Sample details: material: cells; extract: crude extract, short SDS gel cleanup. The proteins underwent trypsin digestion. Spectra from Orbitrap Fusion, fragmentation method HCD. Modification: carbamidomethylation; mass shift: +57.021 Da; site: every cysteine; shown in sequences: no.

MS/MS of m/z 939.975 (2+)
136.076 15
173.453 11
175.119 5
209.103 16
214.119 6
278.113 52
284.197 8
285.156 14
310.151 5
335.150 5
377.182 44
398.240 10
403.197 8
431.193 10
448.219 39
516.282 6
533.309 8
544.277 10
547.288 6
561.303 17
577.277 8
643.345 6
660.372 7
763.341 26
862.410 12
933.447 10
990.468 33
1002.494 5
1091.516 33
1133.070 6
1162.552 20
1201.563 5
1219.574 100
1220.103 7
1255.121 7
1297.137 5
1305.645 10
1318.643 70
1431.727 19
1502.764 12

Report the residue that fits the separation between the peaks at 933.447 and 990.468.
Difference 57.021, in line with glycine (G) (residue mass 57.021).

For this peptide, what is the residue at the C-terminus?
R (arginine).

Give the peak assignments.
136.076 → Y immonium
175.119 → y1
214.119 → int NV
278.113 → b2
284.197 → int VAI
285.156 → int NVA
335.150 → y2
377.182 → b3
398.240 → int NVAI
431.193 → b4-17
448.219 → b4
533.309 → a5
544.277 → b5-17
561.303 → b5
577.277 → y4
643.345 → b6-17
660.372 → b6
763.341 → y6
862.410 → y7
933.447 → y8
990.468 → y9
1091.516 → y10
1162.552 → y11
1201.563 → y12-18
1219.574 → y12
1318.643 → y13
1502.764 → y15

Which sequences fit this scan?
YNVAIVGATGAVGEELCR (confidence 0.99)

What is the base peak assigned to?
mz=1219.574; ion=y12; description=the last 12 residues (GATGAVGEELCR), charge 1+

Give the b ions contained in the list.
b2, b3, b4, b5 and b6.